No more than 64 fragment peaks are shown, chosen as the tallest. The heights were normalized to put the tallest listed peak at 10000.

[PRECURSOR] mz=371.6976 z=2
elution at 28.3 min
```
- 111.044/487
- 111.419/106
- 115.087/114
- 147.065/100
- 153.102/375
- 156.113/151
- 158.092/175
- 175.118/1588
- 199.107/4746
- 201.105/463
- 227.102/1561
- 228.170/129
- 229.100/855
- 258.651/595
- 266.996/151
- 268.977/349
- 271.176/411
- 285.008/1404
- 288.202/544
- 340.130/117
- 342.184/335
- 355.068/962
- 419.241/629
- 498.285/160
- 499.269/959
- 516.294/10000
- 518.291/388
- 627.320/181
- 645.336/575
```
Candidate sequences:
- PEPMLR - 99%
Modifications: none
Calculated monoisotopic mass: 741.3843 Da
Precursor mass error: -5.0 ppm
Intensity explained: 83%
Cleavages seen: 5 of 5
Protein: Spindlin interactor and repressor of chromatin-binding protein (SPINDOC, Q9BUA3)
Protein positions: 37-42
Neutral mass: 741.381 Da
Order taken from the database: none
Peak identities: {"158.092": "y1-17", "175.118": "y1", "199.107": "a2", "201.105": "internal PM-28", "227.102": "b2", "229.100": "internal PM", "258.651": "y4^2", "271.176": "y2-17", "288.202": "y2", "342.184": "internal PML", "419.241": "y3", "498.285": "y4-18", "499.269": "y4-17", "516.294": "y4", "627.320": "y5-18", "645.336": "y5"}

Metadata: Sample organism: Homo sapiens. Proteins were cut into peptides with trypsin. Fragmentation | HCD.